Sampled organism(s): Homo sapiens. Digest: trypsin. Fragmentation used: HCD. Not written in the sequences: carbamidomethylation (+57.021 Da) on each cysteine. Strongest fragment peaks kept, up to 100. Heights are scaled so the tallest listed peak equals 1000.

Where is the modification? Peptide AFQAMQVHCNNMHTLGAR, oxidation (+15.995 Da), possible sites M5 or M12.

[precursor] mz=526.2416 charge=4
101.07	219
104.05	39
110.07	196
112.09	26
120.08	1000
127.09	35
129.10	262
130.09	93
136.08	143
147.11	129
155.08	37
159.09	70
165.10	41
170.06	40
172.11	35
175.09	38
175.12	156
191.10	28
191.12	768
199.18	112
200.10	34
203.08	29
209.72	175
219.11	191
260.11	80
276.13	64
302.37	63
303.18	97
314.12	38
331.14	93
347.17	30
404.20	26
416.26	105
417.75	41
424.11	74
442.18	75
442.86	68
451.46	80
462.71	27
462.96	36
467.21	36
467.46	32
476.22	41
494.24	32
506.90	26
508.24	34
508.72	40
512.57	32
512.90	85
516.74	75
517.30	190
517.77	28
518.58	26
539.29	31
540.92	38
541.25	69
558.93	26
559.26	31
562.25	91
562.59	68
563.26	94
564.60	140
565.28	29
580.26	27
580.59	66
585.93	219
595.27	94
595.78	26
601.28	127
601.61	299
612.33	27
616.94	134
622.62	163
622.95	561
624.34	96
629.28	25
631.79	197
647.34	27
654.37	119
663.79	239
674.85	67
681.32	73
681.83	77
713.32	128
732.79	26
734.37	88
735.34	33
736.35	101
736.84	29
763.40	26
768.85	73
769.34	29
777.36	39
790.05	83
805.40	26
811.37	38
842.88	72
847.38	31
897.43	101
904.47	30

y10++ at 595.27, y11++ at 663.79 and y12++ at 713.32: consistent with M12, not with M5. The peptide is AFQAMQVHCNNM(ox)HTLGAR; the site is M12.

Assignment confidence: secure
Peak labels: {"imm. Q": 101.07, "imm. M": 104.05, "imm. H": 110.07, "imm. R-NH3": 112.09, "imm. F": 120.08, "int(QA-CO)": 172.11, "int(AM-CO)": 175.09, "y1": 175.12, "a2": 191.12, "int(QA)": 200.10, "int(AM)": 203.08, "b2": 219.11, "int(MQ)": 260.11, "int(FQ)": 276.13, "y3": 303.18, "int(QAM)": 331.14, "b3": 347.17, "y4": 416.26, "y11+++": 442.86, "y5": 517.30, "y13+++": 518.58, "y14+++": 562.25, "y15+++": 585.93, "y10++": 595.27, "y11-CH4SO++": 631.79, "y6": 654.37, "y11++": 663.79, "y12-CH4SO++": 681.32, "y12-CH4SO++ 13C": 681.83, "y12++": 713.32, "y13-NH3++": 768.85, "y13++": 777.36, "y14++": 842.88, "y8-H2O": 897.43}